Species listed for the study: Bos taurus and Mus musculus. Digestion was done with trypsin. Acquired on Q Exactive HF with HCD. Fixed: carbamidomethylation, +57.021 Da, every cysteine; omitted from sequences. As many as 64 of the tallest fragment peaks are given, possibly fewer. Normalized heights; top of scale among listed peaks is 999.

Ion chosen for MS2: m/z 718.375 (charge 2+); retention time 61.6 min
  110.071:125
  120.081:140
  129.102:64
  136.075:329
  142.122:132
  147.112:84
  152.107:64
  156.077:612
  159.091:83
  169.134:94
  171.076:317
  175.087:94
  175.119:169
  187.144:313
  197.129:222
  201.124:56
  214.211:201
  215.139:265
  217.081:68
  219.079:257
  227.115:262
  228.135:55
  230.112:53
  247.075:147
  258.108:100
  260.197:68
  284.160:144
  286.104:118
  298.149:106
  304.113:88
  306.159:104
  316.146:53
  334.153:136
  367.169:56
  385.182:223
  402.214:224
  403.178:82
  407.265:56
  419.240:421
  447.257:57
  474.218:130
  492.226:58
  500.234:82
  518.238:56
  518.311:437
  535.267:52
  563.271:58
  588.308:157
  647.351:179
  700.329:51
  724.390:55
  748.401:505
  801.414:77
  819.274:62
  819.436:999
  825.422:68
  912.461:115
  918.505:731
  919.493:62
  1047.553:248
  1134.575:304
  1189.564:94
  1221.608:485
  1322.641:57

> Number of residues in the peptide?
It contains 13 residues.

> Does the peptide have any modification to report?
None to report.

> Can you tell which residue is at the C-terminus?
Arginine, i.e. R.

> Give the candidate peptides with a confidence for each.
LTSSEVATEVPFR
Estimated confidence: very strong

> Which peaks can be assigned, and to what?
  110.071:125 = unassigned
  120.081:140 = imm F
  129.102:64 = unassigned
  136.075:329 = unassigned
  142.122:132 = unassigned
  147.112:84 = unassigned
  152.107:64 = unassigned
  156.077:612 = unassigned
  159.091:83 = unassigned
  169.134:94 = unassigned
  171.076:317 = unassigned
  175.087:94 = unassigned
  175.119:169 = y1
  187.144:313 = a2
  197.129:222 = b2-H2O
  201.124:56 = unassigned
  214.211:201 = unassigned
  215.139:265 = b2
  217.081:68 = int SE
  219.079:257 = unassigned
  227.115:262 = unassigned
  228.135:55 = unassigned
  230.112:53 = unassigned
  247.075:147 = unassigned
  258.108:100 = unassigned
  260.197:68 = unassigned
  284.160:144 = b3-H2O
  286.104:118 = int SSE-H2O
  298.149:106 = unassigned
  304.113:88 = int SSE
  306.159:104 = unassigned
  316.146:53 = unassigned
  334.153:136 = unassigned
  367.169:56 = unassigned
  385.182:223 = unassigned
  402.214:224 = y3-NH3
  403.178:82 = unassigned
  407.265:56 = unassigned
  419.240:421 = y3
  447.257:57 = unassigned
  474.218:130 = unassigned
  492.226:58 = unassigned
  500.234:82 = b5-H2O
  518.238:56 = b5
  518.311:437 = y4
  535.267:52 = unassigned
  563.271:58 = unassigned
  588.308:157 = unassigned
  647.351:179 = y5
  700.329:51 = unassigned
  724.390:55 = unassigned
  748.401:505 = y6
  801.414:77 = y7-H2O
  819.274:62 = unassigned
  819.436:999 = y7
  825.422:68 = unassigned
  912.461:115 = unassigned
  918.505:731 = y8
  919.493:62 = unassigned
  1047.553:248 = y9
  1134.575:304 = y10
  1189.564:94 = unassigned
  1221.608:485 = y11
  1322.641:57 = y12

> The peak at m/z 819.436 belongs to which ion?
m/z: 819.436 | Ion: y7 | Description: the last 7 residues (ATEVPFR), charge 1+

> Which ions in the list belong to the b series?
b2 and b5.